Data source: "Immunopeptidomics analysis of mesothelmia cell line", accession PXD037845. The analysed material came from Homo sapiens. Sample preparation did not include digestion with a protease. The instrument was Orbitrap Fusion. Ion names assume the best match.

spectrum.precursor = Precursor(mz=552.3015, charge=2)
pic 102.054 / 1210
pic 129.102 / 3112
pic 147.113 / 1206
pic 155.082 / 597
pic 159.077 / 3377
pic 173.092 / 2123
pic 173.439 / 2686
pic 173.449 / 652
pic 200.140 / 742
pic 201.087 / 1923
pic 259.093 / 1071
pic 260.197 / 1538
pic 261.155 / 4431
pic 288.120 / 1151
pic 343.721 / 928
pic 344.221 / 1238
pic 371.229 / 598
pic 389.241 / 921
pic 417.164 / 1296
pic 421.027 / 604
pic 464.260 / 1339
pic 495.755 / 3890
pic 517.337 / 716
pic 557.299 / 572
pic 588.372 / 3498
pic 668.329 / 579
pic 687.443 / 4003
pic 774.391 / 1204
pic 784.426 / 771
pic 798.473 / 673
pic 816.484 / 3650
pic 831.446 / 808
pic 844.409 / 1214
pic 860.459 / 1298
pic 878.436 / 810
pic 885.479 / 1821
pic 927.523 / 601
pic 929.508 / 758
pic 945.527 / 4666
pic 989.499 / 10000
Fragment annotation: y1 147.113, y2 260.197, y3 389.241, y4 517.337, y5 588.372, y6 687.443, y6²⁺ 344.221, y7 816.484, y8 945.527, b2 159.077, b3 288.120, b4 417.164, b8 844.409, y1-H2O 129.102, y3-H2O 371.229, y7-H2O 798.473, y8-H2O 927.523, y8-H2O²⁺ 464.260, int(AE-CO) 173.092, int(AK) 200.140, int(AE) 201.087, int(EE) 259.093, imm E 102.054
Possible sequences:
  SAEEVAKELK (99%)
Mods: none | Chemical formula: C47H82N12O18 | Calculated mass: 1102.5870 Da | Precursor error: +1.3 ppm | Intensity explained: 56% | Cleavages seen: 8 of 9 | Source protein: Constitutive coactivator of PPAR-gamma-like protein 1 (FAM120A, Q9NZB2) | Taxon: Homo sapiens